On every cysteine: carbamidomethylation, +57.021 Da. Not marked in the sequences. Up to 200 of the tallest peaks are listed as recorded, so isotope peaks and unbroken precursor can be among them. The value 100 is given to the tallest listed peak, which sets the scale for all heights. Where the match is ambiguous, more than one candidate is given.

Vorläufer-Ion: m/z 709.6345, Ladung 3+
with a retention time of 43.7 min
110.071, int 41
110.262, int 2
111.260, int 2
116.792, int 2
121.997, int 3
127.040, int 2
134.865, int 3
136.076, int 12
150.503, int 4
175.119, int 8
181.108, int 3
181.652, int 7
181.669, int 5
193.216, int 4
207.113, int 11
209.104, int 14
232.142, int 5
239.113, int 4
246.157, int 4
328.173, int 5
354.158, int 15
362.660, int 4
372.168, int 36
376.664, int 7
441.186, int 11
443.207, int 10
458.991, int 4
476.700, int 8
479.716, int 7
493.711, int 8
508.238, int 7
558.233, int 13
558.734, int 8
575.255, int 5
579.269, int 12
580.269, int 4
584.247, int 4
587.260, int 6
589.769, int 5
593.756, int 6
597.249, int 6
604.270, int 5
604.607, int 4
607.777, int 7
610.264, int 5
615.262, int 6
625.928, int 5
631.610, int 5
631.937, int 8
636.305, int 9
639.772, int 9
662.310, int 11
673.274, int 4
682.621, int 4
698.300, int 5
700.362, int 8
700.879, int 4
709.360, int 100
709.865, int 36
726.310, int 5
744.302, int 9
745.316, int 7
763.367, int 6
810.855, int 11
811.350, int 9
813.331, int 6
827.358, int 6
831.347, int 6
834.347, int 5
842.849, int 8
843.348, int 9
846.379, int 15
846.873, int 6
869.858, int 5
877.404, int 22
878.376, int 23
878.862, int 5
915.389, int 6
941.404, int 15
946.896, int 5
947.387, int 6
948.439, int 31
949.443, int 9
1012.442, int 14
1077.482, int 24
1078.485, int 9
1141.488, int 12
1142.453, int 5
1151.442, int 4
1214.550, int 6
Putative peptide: AYHAMSSTHEANTM(ox)AMMAR
How sure: 95%
Modifications: oxidation on M14
Chemical formula: C85H135N27O29S4
Calculated mass: 2125.8802 Da
Explained intensity: 55%
Cleavages seen: 13 of 18
Protein's organism: Mycobacterium tuberculosis
Measured neutral mass: 2125.882 Da
Fragment assignments:
110.071,Imm-H
136.076,Imm-Y
175.119,y1
181.108,int HA-CO
207.113,a2
209.104,int HA
239.113,int TH
246.157,y2
354.158,b3-H2O
372.168,b3
443.207,b4
493.711,b9++
508.238,y4
558.233,b10++
558.734,b10++ M+1
579.269,y5
580.269,y5 M+1
593.756,b11++
607.777,y11-CH4SO++
639.772,y11++
662.310,y6-CH4SO
726.310,y6
810.855,y15-CH4SO++
811.350,y15-CH4SO++ M+1
827.358,y7
831.347,b8-H2O
834.347,y15-NH3++
842.849,y15++
843.348,y15++ M+1
869.858,y16-NH3++
877.404,y8-CH4SO
878.376,y16++
941.404,y8
946.896,y17++
948.439,y9-CH4SO
949.443,y9-CH4SO M+1
1012.442,y9
1077.482,y10-CH4SO
1078.485,y10-CH4SO M+1
1141.488,y10
1214.550,y11-CH4SO

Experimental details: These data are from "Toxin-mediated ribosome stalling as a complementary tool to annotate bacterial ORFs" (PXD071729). Sample from Mycobacterium tuberculosis H37Rv. Digested with trypsin. The spectra were recorded on Orbitrap Eclipse.